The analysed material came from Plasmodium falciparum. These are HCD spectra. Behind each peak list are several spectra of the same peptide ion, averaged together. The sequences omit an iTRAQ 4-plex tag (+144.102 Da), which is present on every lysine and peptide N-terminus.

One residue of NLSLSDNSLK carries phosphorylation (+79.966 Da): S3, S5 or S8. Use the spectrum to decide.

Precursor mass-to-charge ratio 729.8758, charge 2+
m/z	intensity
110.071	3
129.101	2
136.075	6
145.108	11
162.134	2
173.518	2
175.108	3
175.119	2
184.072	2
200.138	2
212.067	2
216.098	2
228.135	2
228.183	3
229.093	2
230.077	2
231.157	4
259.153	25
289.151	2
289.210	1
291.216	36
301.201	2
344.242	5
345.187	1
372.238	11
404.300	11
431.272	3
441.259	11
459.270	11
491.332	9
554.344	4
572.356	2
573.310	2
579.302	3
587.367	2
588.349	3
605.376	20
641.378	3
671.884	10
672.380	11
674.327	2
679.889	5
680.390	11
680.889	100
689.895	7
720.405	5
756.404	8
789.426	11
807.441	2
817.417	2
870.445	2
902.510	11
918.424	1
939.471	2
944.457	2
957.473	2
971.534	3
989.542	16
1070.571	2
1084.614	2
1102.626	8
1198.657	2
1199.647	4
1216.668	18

A fit to b3 at 459.270 and b4 at 572.356 is obtained with S5 and not with S3. Ion(s) y3 at 491.332, y4 at 605.376 and y5 at 720.405: match for S5, no match for S8. The modification is placed on S5, which gives NLSLS(+79.97)DNSLK.

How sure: confident
Annotated peaks: 145.108 -> intact tag | 230.077 -> internal-DN | 231.157 -> a1 | 259.153 -> b1 | 291.216 -> y1 | 344.242 -> a2 | 372.238 -> b2 | 404.300 -> y2 | 431.272 -> a3 | 441.259 -> b3-18 | 459.270 -> b3 | 491.332 -> y3 | 554.344 -> b4-18 | 572.356 -> b4 | 587.367 -> y4-18 | 588.349 -> y4-17 | 605.376 -> y4 | 641.378 -> b5-98 | 680.889 -> p-98^2+ | 720.405 -> y5 | 756.404 -> b6-98 | 789.426 -> y6-98 | 870.445 -> b7-98 | 902.510 -> y7-98 | 957.473 -> b8-98 | 989.542 -> y8-98 | 1070.571 -> b9-98 | 1102.626 -> y9-98